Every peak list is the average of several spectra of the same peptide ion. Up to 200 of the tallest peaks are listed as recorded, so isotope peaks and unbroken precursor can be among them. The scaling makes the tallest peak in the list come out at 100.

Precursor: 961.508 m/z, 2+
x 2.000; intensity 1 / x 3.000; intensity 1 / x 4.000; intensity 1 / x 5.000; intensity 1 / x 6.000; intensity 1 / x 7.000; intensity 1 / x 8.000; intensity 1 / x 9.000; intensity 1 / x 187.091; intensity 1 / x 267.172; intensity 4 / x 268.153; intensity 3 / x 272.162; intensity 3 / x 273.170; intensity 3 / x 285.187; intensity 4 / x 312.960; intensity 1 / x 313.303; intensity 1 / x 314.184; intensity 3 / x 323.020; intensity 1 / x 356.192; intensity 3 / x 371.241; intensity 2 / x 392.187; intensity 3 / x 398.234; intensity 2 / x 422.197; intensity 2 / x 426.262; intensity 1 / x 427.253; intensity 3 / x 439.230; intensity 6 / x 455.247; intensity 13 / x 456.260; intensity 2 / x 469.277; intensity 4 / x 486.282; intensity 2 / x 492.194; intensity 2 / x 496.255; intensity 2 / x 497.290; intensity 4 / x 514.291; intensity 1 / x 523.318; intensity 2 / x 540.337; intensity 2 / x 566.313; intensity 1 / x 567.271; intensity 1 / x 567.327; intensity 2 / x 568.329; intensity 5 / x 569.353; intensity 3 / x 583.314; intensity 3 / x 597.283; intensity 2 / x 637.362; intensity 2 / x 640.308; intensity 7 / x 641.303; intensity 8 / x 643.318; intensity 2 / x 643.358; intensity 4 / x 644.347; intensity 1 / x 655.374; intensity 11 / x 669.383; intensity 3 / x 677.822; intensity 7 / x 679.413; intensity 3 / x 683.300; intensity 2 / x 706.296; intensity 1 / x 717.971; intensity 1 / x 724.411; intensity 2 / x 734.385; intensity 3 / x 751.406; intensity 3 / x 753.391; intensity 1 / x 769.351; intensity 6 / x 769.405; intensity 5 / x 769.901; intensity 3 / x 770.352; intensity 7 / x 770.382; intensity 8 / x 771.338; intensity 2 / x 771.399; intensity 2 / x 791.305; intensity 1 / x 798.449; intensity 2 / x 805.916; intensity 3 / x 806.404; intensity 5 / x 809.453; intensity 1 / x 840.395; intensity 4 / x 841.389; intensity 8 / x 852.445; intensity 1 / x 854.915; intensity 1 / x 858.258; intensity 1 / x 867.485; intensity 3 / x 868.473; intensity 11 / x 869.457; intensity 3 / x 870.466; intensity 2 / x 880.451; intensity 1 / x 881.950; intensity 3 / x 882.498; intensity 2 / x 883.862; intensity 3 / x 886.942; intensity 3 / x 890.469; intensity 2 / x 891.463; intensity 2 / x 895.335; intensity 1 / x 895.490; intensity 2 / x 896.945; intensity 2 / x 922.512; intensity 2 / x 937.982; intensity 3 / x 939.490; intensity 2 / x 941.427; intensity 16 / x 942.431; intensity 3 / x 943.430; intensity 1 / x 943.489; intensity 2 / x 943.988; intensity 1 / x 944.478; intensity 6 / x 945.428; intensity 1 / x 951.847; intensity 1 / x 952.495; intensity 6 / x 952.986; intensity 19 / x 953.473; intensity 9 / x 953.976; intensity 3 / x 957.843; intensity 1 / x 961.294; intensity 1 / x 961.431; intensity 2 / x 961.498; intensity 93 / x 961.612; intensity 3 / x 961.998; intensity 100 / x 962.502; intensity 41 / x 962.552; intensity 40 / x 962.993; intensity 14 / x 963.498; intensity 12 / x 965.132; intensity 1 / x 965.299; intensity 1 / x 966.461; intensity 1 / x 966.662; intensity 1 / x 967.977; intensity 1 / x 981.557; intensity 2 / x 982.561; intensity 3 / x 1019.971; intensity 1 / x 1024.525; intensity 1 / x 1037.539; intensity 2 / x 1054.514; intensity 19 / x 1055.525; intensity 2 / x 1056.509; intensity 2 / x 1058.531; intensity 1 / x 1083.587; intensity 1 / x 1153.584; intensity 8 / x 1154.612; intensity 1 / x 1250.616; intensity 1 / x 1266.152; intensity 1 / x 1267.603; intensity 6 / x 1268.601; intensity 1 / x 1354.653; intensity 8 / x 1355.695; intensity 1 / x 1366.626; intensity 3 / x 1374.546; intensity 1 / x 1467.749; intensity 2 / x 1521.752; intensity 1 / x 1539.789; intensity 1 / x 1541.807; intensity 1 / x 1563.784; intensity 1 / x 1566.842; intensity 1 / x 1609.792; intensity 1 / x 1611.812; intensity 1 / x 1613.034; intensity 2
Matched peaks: 272.162 [y2] | 455.247 [b6] | 496.255 [y4] | 540.337 [a7] | 568.329 [b7] | 637.362 [b8-H2O] | 640.308 [y6] | 655.374 [b8] | 677.822 [y13^2] | 734.385 [y14^2] | 751.406 [b9-H2O] | 769.351 [y7] | 769.405 [b9] | 840.395 [y8] | 854.915 [y17^2] | 868.473 [b10] | 881.950 [y18-NH3^2] | 890.469 [y18^2] | 941.427 [y9] | 942.431 [y9 13C] | 943.430 [y9 13C2] | 952.495 [parent-H2O^2] | 952.986 [parent-NH3^2] | 953.473 [parent-NH3^2 13C] | 953.976 [parent-NH3^2 13C2] | 961.498 [parent^2] | 961.998 [parent^2 13C] | 962.502 [parent^2 13C2] | 962.993 [parent^2 13C3] | 981.557 [b11] | 1054.514 [y10] | 1055.525 [y10 13C] | 1153.584 [y11] | 1250.616 [y12-NH3] | 1267.603 [y12] | 1268.601 [y12 13C] | 1354.653 [y13] | 1467.749 [y14] | 1521.752 [y15-NH3] | 1563.784 [b17] | 1609.792 [y16]
ID: AAAVAALSNVLTAEGSHSPR
Confidence in the match: 0.99
Could also be: -
Intensity explained: 63%

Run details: Organism(s): Zea mays. Fragment ions were generated by CID.